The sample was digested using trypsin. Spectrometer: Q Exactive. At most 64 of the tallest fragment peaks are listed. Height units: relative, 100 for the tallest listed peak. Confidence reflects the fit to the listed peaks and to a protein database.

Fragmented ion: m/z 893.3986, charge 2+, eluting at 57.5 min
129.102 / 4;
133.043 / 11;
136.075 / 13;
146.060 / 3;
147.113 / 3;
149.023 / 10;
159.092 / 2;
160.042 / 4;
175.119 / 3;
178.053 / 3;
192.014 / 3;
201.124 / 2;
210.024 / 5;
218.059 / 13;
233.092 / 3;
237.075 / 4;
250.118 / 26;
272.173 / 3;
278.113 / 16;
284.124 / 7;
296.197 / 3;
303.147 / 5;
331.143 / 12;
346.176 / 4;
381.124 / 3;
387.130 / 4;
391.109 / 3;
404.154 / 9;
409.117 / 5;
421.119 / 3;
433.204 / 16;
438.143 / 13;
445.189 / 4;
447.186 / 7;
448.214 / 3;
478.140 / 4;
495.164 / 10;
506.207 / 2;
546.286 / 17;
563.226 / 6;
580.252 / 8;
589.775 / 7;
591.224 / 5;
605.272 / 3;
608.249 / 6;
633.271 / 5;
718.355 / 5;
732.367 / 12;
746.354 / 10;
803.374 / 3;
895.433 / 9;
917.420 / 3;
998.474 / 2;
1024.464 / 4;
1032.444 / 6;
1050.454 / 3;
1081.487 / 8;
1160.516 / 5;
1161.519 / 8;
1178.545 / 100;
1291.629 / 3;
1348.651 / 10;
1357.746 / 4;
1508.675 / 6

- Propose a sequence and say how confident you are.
  NYC[Carbamidomethyl]GLPGEYWLGNDK 99%

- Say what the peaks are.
  y10+ at 1178.545, a2+ at 250.118, y5+ at 546.286, y4+ at 433.204, b2+ at 278.113, b3+ at 438.143, imm Y at 136.075, internal C[Carbamidomethyl]G at 218.059, internal C[Carbamidomethyl]GL at 331.143, y6+ at 732.367, imm C(cam) at 133.043, y12+ at 1348.651, internal PGEYWL at 746.354, b4+ at 495.164, y7+ at 895.433, a5+ at 580.252, y10-NH3+ at 1161.519, y9+ at 1081.487, y10++ at 589.775, internal PGEY at 447.186, internal PGE at 284.124, y13+ at 1508.675, b5+ at 608.249, b5-NH3+ at 591.224, y1-H2O+ at 129.102, y8+ at 1024.464, b4-NH3+ at 478.140, y11+ at 1291.629, internal YC[Carbamidomethyl]G at 381.124, y1+ at 147.113, y7++ at 448.214, b3-NH3+ at 421.119, imm W at 159.092

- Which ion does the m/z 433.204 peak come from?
  Peak at m/z 433.204, assigned y4+: the last 4 residues (GNDK), charge 1+.

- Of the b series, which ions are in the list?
  b2, b3, b4 and b5.

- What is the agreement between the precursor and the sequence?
  Since the calculated m/z is 893.3987, the error works out to -0.1 ppm.

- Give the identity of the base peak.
  At m/z 1178.545 the ion is y10+, which denotes the last 10 residues (PGEYWLGNDK), charge 1+.